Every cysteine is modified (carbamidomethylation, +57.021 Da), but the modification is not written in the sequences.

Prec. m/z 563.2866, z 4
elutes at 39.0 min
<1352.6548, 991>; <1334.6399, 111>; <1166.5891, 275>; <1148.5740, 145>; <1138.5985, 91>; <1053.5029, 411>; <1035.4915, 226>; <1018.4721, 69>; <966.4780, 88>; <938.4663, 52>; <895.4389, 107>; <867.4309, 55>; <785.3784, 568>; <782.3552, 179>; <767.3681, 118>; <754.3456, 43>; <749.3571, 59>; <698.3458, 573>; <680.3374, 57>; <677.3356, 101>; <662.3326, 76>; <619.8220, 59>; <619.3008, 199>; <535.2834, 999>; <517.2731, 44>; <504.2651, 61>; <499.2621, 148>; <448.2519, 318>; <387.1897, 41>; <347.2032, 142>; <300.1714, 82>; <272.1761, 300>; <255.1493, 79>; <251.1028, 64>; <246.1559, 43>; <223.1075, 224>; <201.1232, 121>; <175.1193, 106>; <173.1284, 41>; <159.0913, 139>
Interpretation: WINKHTDASLADISYSTTAR, near certain
Molecular formula: C98H152N28O33; Share of listed intensity explained: 85%; Bond coverage: 13 of 19; Observed mass: 2249.117 Da; Stretches of unproven order: W1-I2, N3-D7, A11-D12
Peak assignments: 535.2834 = y5; 1352.6548 = b12; 698.3458 = y6; 785.3784 = y7; 1053.5029 = b9; 448.2519 = y4; 272.1761 = a2; 1166.5891 = b10; 1035.4915 = b9-H2O; 223.1075 = SY-CO internal; 1148.5740 = b10-H2O; 347.2032 = y3; 159.0913 = immonium W; 201.1232 = SL internal; 767.3681 = y7-H2O; 1334.6399 = b12-H2O; 895.4389 = b7; 175.1193 = y1; 1138.5985 = a10; 966.4780 = b8; 300.1714 = b2; 662.3326 = b5-NH3; 251.1028 = SY internal; 680.3374 = y6-H2O; 517.2731 = y5-H2O; 246.1559 = y2; 173.1284 = SL-CO internal; 387.1897 = DASL internal

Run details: The sample was taken from Sordaria macrospora. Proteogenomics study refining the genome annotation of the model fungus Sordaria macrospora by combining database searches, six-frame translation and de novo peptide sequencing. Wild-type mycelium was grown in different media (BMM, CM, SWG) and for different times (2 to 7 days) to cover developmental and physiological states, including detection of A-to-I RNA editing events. Conditions of this sample: strain: R19027 (wild type); genotype: wild type; genome: PRJNA391581; material: mycelium; time: 7 days; medium: BMM liquid medium; method: trypsin digestion, pH 8. The protease used was trypsin.